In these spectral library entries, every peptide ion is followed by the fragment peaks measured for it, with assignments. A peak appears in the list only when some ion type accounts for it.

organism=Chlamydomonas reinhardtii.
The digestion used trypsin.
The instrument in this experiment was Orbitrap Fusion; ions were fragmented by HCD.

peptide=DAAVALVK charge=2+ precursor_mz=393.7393
129.10 22 "y1-H2O"
130.09 16 "y1-NH3"
143.12 13 "int. AV-CO"
147.11 34 "y1"
159.08 100 "a2"
171.11 15 "int. AV"
187.07 46 "b2"
242.15 28 "int. AAV"
246.18 23 "y2"
258.11 16 "b3"
284.20 12 "int. VAL"
355.23 26 "int. AVAL"
359.26 13 "y3"
430.30 30 "y4"
529.37 31 "y5"
600.41 48 "y6"
Certainty: 0.99

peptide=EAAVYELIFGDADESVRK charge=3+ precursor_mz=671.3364
120.08 91 "immonium F"
201.09 30 "b2"
272.12 28 "b3"
353.18 34 "b4-H2O"
406.20 48 "int. YEL"
562.27 54 "y10++"
618.81 66 "y11++"
675.36 35 "y12++"
739.88 56 "y13++"
821.41 89 "y14++"
821.91 100 "y14++ M+1"
901.44 60 "y8-H2O"
906.46 36 "y16++"
919.45 23 "y8"
976.47 59 "y9"
1123.54 74 "y10"
Certainty: 0.99

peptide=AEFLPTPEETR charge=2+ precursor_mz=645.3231
120.08 19 "immonium F"
171.11 3 "int. PT-CO"
173.09 9 "a2"
175.12 2 "y1"
199.11 2 "int. PT"
201.09 28 "b2"
233.16 6 "int. FL-CO"
261.16 2 "int. FL"
276.17 4 "y2"
316.16 2 "y5++"
348.16 40 "b3"
405.21 2 "y3"
406.20 1 "y7-H2O++"
415.21 8 "y7++"
433.24 6 "a4"
461.24 3 "b4"
471.75 3 "y8++"
614.28 3 "y5-NH3"
631.30 11 "y5"
732.35 3 "y6"
811.39 4 "y7-H2O"
829.40 100 "y7"
942.49 7 "y8"
1089.55 6 "y9"
Certainty: 0.99

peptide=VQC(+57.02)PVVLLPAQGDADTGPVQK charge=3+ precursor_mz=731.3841
141.10 20 "int. PA-CO"
169.10 19 "int. PA"
228.13 23 "b2"
258.14 23 "y2-NH3"
296.20 19 "int. PVV"
297.16 44 "int. PAQ"
357.16 18 "int. C(+57.02)PV"
388.16 13 "b3"
409.28 18 "int. PVVL"
456.23 14 "int. C(+57.02)PVV"
522.37 12 "int. PVVLL"
528.31 29 "y5"
629.36 38 "y6"
633.80 13 "y13-NH3++"
642.31 100 "y13++"
683.36 43 "b6"
698.86 21 "y14++"
744.39 17 "y7"
796.44 36 "b7"
815.43 16 "y8"
909.52 19 "b8"
930.45 30 "y9"
987.47 45 "y10"
1115.53 16 "y11"
1283.62 46 "y13"
Certainty: 0.99

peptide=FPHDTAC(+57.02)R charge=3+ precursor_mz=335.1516
110.07 18 "immonium H"
120.08 100 "immonium F"
175.12 13 "y1"
235.12 23 "int. PH"
253.09 9 "int. HD"
318.12 6 "y2-NH3"
371.16 10 "y6-H2O++"
380.16 30 "y6++"
406.19 7 "y3"
428.69 14 "y7++"
507.23 28 "y4"
622.26 30 "y5"
759.32 13 "y6"
Certainty: 0.99

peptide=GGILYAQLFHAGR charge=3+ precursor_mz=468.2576
136.08 50 "immonium Y"
200.10 25 "int. AQ"
200.14 27 "a3"
207.11 34 "int. YA-CO"
228.13 49 "b3"
235.11 19 "int. YA"
249.16 35 "int. LY-CO"
277.15 19 "int. LY"
303.18 44 "y3"
363.17 28 "int. YAQ"
406.21 20 "y7-NH3++"
440.24 60 "y4"
450.25 52 "y8++"
531.78 88 "y9++"
587.30 100 "y5"
588.32 47 "y10++"
700.39 69 "y6"
828.45 23 "y7"
899.48 30 "y8"
Certainty: 0.99